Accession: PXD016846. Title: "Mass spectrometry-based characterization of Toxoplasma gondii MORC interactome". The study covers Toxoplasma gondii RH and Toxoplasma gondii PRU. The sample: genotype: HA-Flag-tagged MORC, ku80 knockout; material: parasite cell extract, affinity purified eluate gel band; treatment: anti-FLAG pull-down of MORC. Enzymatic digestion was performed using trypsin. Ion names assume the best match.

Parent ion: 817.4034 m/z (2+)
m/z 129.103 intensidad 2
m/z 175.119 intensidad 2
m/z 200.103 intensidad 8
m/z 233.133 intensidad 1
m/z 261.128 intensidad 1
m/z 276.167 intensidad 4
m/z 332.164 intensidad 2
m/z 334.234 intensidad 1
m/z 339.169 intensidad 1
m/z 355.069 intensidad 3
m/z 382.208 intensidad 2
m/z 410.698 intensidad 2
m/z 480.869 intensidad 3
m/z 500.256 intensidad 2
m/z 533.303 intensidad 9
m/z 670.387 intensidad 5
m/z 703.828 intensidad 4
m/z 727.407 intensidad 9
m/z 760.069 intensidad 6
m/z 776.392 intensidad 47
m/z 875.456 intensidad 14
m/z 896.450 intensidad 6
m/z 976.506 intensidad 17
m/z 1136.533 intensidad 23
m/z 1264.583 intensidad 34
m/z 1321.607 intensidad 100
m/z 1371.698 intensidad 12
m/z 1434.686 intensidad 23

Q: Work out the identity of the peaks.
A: 175.119: y1 +R, 276.167: y2 +T, 533.303: y5 +GIS, 776.392: y8 +GGE, 875.456: y9 +V, 976.506: y10 +T, 1136.533: y11 +C[Carbamidomethyl], 1264.583: y13 +GA, 1321.607: y14 +G, 1434.686: y15 +I, 200.103: b2 +AQ

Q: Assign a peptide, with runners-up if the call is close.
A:
1. AQIGGAC[Carbamidomethyl]TVGGEGISTR	99%

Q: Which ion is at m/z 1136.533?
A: The peak at m/z 1136.533 comes from y11, that is, the last 11 residues (CTVGGEGISTR), charge 1+.